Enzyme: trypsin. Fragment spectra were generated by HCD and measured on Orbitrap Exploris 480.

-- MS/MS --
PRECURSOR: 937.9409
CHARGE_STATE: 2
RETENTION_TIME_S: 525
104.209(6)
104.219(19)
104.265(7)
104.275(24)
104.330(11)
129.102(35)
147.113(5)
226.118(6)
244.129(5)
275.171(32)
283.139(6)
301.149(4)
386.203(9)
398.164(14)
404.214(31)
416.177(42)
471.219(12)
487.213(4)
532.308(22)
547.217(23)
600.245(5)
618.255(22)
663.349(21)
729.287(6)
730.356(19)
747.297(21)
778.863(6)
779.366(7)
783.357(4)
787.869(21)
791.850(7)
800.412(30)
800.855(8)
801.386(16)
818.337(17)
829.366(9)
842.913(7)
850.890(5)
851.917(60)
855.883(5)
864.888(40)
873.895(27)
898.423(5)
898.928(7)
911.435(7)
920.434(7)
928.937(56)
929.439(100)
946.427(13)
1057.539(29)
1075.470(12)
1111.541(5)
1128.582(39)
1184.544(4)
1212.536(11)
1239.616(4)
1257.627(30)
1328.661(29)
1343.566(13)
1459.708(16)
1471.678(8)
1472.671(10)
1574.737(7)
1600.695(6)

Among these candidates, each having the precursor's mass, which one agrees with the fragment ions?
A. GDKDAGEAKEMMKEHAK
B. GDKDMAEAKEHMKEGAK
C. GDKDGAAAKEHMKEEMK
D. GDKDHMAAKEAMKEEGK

B, that is, GDKDMAEAKEHMKEGAK. Matching the b and y ions to the spectrum gives 11 for A, 31 for B, 9 for C and 9 for D.

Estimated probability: 99%
Annotation:
147.113 y1
275.171 y3
404.214 y4
532.308 y5
663.349 y6
800.412 y7
929.439 y8
1057.539 y9
1128.582 y10
1257.627 y11
1328.661 y12
1459.708 y13
730.356 y13^2
1574.737 y14
787.869 y14^2
851.917 y15^2
301.149 b3
416.177 b4
547.217 b5
618.255 b6
747.297 b7
818.337 b8
946.427 b9
1075.470 b10
1212.536 b11
1343.566 b12
1471.678 b13
1600.695 b14
800.855 b14^2
829.366 b15^2
864.888 b16^2
129.102 y1-H2O
386.203 y4-H2O
911.435 y8-H2O
1111.541 y10-NH3
1239.616 y11-H2O
778.863 y14-H2O^2
779.366 y14-NH3^2
842.913 y15-H2O^2
283.139 b3-H2O
398.164 b4-H2O
600.245 b6-H2O
729.287 b7-H2O
791.850 b14-H2O^2
855.883 b16-H2O^2
928.937 precursor-H2O^2
244.129 int(DK)
1472.671 b13 M+1